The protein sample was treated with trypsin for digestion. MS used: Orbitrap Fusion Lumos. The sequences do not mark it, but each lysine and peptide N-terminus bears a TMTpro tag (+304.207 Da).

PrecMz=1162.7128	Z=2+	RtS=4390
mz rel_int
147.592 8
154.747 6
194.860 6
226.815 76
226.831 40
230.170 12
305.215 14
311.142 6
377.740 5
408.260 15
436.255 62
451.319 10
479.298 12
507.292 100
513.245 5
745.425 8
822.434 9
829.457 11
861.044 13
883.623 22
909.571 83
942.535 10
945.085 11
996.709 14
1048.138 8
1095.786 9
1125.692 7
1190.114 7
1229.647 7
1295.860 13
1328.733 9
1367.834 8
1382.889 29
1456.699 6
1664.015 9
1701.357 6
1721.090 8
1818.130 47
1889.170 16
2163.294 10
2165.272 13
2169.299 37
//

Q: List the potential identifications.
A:
1. MAPPQISAEVLKK (prob. 0.99)

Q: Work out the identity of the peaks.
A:
* 451.319 = y1
* 883.623 = y2
* 996.709 = y3
* 1095.786 = y4
* 1295.860 = y6
* 1382.889 = y7
* 1721.090 = y10
* 861.044 = y10++
* 1818.130 = y11
* 909.571 = y11++
* 1889.170 = y12
* 945.085 = y12++
* 436.255 = b1
* 507.292 = b2
* 829.457 = b5
* 942.535 = b6
* 1229.647 = b9
* 1328.733 = b10
* 408.260 = a1
* 479.298 = a2
* 305.215 = whole tag

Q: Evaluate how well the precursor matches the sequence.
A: Taking 1162.7132 as the calculated m/z, the error equals -0.4 ppm.

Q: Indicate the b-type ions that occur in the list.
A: b1, b2, b5, b6, b9 and b10.

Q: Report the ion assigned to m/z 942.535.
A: The peak at m/z 942.535 is assigned to b6, which represents the first 6 residues (MAPPQI), charge 1+.

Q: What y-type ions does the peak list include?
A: y1, y2, y3, y4, y6, y7, y10, y11 and y12.